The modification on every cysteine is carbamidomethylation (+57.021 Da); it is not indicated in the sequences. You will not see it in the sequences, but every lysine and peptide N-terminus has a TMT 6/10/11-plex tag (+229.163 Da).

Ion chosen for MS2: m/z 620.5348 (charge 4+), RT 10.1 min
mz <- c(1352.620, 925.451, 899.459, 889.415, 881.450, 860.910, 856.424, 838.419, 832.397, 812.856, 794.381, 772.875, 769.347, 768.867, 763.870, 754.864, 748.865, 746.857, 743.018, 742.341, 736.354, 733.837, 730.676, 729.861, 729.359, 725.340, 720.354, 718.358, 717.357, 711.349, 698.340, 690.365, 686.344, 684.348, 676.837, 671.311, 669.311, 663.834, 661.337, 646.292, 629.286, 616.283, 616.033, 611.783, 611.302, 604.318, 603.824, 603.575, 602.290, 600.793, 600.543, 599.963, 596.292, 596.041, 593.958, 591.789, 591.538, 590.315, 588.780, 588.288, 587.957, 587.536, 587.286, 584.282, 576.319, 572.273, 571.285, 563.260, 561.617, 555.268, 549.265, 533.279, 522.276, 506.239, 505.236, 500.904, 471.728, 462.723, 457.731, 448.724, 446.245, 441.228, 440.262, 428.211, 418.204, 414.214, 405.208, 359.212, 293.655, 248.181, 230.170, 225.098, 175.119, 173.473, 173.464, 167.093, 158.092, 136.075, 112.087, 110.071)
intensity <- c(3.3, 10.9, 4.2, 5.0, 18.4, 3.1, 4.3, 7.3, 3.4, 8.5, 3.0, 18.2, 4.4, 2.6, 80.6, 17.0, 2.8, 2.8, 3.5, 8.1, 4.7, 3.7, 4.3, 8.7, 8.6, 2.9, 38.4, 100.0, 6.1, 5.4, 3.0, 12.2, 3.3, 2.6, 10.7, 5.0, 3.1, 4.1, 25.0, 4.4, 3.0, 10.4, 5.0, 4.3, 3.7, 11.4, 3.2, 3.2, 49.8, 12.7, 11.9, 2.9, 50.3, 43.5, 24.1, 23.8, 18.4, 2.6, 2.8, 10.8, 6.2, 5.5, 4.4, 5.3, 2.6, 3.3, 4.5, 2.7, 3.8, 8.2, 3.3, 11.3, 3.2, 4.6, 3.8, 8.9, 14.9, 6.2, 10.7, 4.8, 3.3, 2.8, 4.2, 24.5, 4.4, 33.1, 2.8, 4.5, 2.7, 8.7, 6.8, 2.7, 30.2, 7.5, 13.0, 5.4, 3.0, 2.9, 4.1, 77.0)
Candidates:
- ESSAGGHSSNNSRPIS[Phospho]PSAGDR	very strong, 98%
PTMs: phosphorylation on S16; Theoretical neutral mass: 2478.1088 Da; Matched intensity: 64%; Backbone bonds with an ion: 14 of 21; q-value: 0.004; Order not fixed by the main ion series: S9-N11, S12-R13, P14-S16, A19-D21
Fragment assignments:
m/z 110.071: immonium H
m/z 112.087: immonium R-17
m/z 158.092: y1-17
m/z 175.119: y1
m/z 225.098: int HS
m/z 230.170: intact tag
m/z 359.212: b1
m/z 418.204: y4
m/z 428.211: b7^2+
m/z 441.228: y9-98^2+
m/z 446.245: b2
m/z 462.723: b8-18^2+
m/z 471.728: b8^2+
m/z 500.904: b13^3+
m/z 505.236: y5
m/z 506.239: b9-18^2+
m/z 533.279: b3
m/z 563.260: b10-18^2+
m/z 576.319: a4
m/z 584.282: y6-18
m/z 596.041: precursor-98^4+
m/z 596.292: precursor-98^4+ M+1
m/z 602.290: y6
m/z 604.318: b4
m/z 611.783: y11^2+
m/z 616.033: precursor-18^4+
m/z 616.283: precursor-17^4+
m/z 629.286: b11^2+
m/z 661.337: b5
m/z 671.311: y7-98
m/z 676.837: y13-98^2+
m/z 690.365: a6
m/z 718.358: b6
m/z 720.354: y14-98^2+
m/z 742.341: b13-17^2+
m/z 763.870: y15-98^2+
m/z 769.347: y14^2+
m/z 812.856: y15^2+
m/z 832.397: y16-98^2+
m/z 860.910: y17-98^2+
m/z 881.450: y9-98
m/z 889.415: y18-98^2+

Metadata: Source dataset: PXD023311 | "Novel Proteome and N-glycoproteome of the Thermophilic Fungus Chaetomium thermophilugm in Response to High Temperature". The sample comes from Thermochaetoides thermophila. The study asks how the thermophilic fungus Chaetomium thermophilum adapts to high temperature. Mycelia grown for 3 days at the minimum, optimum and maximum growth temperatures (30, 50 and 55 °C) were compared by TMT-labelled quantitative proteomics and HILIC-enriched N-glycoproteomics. The protease here was trypsin. MS2 spectra: HCD, acquired on Q Exactive Plus.